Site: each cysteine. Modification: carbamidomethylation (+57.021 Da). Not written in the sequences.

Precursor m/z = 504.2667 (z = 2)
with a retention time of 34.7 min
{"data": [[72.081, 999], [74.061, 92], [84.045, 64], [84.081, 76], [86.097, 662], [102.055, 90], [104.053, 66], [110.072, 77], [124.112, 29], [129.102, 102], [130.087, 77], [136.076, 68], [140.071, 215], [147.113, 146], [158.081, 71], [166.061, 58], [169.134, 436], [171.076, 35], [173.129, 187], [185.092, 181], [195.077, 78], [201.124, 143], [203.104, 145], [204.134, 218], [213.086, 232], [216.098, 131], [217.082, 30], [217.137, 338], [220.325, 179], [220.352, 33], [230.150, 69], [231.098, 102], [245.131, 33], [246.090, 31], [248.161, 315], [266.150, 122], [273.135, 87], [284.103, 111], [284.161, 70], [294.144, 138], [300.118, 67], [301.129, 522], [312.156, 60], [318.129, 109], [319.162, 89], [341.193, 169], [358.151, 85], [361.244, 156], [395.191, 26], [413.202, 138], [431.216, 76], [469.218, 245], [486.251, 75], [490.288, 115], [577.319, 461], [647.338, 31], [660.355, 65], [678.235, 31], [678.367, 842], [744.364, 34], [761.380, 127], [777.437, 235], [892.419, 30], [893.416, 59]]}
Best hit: ETVTSEITK 0.99
Molecular formula: C42H74N10O18
Theoretical neutral mass: 1006.5183 Da
Explained intensity: 57%
Backbone bonds with an ion: 7 of 8
Stretches of unproven order: E1-T2
Matched peaks:
mz,ion
72.081,immonium V
74.061,immonium T
84.045,immonium E-H2O
84.081,immonium K-NH3
86.097,immonium L/I
102.055,a1
129.102,y1-H2O
130.087,y1-NH3
147.113,y1
173.129,internal TV-CO
201.124,internal TV
203.104,a2
213.086,b2-H2O
217.082,internal SE
230.150,y2-H2O
231.098,b2
248.161,y2
300.118,internal TSE-H2O
312.156,b3-H2O
318.129,internal TSE
361.244,y3
413.202,b4-H2O
431.216,b4
490.288,y4
577.319,y5
660.355,y6-H2O
678.367,y6
777.437,y7

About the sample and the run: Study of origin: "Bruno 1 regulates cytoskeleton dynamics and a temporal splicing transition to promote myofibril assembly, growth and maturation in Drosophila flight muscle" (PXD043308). The sample under study is from Drosophila melanogaster. Proteins were cut into peptides with trypsin. The mass spectrometer used was Q Exactive HF, with HCD as the fragmentation method.